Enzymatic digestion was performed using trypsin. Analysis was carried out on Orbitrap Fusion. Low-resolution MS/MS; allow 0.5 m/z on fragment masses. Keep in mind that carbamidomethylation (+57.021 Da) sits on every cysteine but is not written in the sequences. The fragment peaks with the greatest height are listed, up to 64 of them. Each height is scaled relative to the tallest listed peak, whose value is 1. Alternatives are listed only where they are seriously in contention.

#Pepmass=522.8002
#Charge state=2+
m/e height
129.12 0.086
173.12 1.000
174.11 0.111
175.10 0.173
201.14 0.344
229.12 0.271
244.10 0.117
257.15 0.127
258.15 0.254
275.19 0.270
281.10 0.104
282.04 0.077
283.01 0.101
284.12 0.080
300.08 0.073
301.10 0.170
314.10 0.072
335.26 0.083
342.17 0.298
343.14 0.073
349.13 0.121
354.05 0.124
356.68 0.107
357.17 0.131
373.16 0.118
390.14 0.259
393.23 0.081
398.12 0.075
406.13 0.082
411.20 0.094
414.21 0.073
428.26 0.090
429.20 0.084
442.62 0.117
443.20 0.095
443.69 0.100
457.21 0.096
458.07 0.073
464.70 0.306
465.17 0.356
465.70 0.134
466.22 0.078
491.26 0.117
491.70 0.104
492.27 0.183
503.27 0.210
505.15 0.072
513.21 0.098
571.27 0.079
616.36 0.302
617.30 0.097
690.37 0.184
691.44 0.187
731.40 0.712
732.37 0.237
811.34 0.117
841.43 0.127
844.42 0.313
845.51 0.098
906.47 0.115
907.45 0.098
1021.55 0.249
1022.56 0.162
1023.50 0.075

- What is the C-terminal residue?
  K, that is, lysine.

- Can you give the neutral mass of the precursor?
  First m/z − 1.00728, then × 2: 1043.586 Da.

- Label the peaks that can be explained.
  275.19 = y2, 390.14 = y3, 503.27 = y4, 616.36 = y5, 731.40 = y6, 844.42 = y7, 201.14 = b2, 314.10 = b3, 129.12 = y1-H2O, 257.15 = y2-H2O, 258.15 = y2-NH3, 373.16 = y3-NH3, 411.20 = b4-H2O, 173.12 = a2, 617.30 = y5+i, 732.37 = y6+i, 845.51 = y7+i

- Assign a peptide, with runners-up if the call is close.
  1. SLIDILDQK: 99%